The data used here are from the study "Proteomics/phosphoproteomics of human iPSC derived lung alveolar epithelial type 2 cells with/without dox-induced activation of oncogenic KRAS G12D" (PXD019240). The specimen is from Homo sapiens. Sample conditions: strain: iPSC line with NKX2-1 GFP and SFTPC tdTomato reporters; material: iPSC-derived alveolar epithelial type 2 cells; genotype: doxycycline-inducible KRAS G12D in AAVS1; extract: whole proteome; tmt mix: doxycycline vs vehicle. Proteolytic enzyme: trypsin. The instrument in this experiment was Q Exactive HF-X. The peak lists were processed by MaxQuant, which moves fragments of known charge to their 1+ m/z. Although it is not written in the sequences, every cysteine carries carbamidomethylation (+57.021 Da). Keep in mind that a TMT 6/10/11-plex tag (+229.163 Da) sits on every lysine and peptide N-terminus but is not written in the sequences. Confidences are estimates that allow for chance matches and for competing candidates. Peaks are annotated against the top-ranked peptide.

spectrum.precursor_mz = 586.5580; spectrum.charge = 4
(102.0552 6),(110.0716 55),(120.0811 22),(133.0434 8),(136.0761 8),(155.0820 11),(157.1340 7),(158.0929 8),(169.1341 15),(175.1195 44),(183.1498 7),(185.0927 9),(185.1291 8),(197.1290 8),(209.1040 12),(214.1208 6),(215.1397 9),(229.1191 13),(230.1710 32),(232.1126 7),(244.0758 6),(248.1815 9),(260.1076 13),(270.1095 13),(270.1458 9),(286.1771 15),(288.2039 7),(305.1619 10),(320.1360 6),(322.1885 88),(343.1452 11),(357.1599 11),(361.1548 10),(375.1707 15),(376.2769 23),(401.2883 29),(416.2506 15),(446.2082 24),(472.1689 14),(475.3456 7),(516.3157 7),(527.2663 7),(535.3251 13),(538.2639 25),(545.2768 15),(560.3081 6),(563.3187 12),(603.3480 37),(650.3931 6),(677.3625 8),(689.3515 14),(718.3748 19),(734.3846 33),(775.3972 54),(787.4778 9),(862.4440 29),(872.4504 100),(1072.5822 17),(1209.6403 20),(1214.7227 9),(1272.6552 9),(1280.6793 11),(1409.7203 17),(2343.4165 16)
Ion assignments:
y1 +R	175.1195
y2 +F	322.1885
y4 +TD	538.2639
b1 +W	416.2506
b2 +F	563.3187
b3 +N	677.3625
b4 +G	734.3846
b5 +Q	862.4440
b7 +PI	1072.5822
b8 +H	1209.6403
b9 +A	1280.6793
b10 +E	1409.7203
y1-17	158.0929
y2-17	305.1619
a2	535.3251
imm E	102.0552
imm H	110.0716
imm F	120.0811
whole tag	230.1710
Potential peptides: {"WFNGQPIHAELSPVTDFR": "99%"}
Explained intensity: 41%
Bonds covered: 12 of 17
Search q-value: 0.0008